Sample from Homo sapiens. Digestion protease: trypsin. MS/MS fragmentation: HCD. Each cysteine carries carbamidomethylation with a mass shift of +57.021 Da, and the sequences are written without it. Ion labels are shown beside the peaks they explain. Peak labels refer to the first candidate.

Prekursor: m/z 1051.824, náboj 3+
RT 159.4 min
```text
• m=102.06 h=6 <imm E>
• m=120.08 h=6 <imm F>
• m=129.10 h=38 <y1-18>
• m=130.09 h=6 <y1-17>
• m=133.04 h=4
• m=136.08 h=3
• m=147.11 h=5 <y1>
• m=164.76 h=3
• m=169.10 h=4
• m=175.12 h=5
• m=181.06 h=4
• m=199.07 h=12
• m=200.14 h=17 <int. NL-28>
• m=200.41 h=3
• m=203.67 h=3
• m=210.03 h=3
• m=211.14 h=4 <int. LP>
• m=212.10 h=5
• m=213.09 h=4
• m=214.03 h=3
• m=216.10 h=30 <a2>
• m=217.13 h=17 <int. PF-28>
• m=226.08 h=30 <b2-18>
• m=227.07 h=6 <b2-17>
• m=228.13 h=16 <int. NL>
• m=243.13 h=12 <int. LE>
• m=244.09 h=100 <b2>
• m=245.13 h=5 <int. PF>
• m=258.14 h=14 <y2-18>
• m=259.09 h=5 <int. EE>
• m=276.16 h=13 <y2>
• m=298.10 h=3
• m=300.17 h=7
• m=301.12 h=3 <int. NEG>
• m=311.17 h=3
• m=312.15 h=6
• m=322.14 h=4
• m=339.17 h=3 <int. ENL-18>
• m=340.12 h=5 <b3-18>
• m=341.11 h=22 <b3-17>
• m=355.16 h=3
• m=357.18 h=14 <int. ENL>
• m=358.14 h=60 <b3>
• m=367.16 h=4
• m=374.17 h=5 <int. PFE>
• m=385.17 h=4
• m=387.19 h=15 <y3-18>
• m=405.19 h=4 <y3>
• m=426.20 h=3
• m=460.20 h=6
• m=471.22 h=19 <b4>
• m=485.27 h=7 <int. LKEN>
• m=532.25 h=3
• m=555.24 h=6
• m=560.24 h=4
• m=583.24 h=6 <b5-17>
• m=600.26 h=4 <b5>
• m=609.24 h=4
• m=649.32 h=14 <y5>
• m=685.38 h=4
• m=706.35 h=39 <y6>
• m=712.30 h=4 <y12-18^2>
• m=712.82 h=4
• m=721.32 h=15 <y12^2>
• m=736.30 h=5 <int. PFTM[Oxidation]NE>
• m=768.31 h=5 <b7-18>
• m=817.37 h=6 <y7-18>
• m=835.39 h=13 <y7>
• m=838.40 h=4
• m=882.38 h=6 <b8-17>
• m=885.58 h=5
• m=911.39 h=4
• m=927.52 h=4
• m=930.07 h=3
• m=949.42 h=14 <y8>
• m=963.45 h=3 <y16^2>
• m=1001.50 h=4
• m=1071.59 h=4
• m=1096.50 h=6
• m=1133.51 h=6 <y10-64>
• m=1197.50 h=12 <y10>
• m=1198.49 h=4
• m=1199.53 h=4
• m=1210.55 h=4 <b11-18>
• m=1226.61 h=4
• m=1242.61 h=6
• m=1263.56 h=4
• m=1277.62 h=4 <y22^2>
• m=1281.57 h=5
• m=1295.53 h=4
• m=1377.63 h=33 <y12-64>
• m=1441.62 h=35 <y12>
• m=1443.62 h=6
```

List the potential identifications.
NENLEGELESLKENLPFTM[Oxidation]NEGPFEEK (prob. 99%)

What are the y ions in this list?
y1, y2, y3, y5, y6, y7, y8, y10, y12, y16 and y22.

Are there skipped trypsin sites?
Count: 1. Location: after K12.

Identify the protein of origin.
Centriolin (CNTRL, Q7Z7A1), residues 2193 to 2219.

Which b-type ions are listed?
b2, b3, b4 and b5.